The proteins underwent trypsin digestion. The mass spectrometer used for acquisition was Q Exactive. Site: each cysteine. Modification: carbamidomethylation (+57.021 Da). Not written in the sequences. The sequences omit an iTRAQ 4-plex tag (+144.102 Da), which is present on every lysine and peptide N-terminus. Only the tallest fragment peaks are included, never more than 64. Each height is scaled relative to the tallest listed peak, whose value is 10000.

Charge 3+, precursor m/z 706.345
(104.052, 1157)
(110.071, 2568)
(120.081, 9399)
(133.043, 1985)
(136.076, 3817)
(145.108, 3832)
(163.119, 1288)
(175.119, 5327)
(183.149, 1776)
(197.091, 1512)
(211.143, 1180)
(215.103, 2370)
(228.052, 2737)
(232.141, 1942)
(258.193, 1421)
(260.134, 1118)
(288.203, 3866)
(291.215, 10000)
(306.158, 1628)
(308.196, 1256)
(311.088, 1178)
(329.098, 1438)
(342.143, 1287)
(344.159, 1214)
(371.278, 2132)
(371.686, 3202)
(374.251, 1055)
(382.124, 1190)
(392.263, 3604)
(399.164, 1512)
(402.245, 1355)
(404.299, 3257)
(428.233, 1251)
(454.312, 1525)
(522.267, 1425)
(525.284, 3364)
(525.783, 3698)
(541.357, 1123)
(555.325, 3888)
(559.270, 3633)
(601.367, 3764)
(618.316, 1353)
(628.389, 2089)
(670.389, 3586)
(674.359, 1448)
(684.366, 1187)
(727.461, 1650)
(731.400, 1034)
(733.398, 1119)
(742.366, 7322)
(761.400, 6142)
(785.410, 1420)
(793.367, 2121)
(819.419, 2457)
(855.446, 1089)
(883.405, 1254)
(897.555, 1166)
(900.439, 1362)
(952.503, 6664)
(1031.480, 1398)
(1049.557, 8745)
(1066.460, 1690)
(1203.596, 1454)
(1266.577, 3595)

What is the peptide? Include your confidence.
1. LLTECPPMMDTEYTK: 99%

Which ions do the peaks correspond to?
291.215 = y_1, 392.263 = y_2, 555.325 = y_3, 684.366 = y_4, 785.410 = y_5, 900.439 = y_6, 1031.480 = y_7, 258.193 = b_1, 371.278 = b_2, 601.367 = b_4, 761.400 = b_5, 374.251 = y_2-H2O, 883.405 = y_6-NH3, 454.312 = b_3-H2O, 733.398 = a_5, 104.052 = immonium M, 133.043 = immonium C(cam), 136.076 = immonium Y, 145.108 = whole tag

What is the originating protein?
Exportin-2 (Cse1l, Q9ERK4), residues 849 to 863.

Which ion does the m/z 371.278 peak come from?
The m/z 371.278 peak is b_2, meaning the first 2 residues (LL), charge 1+.

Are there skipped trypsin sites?
Zero missed sites.

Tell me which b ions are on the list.
b1, b2, b4 and b5.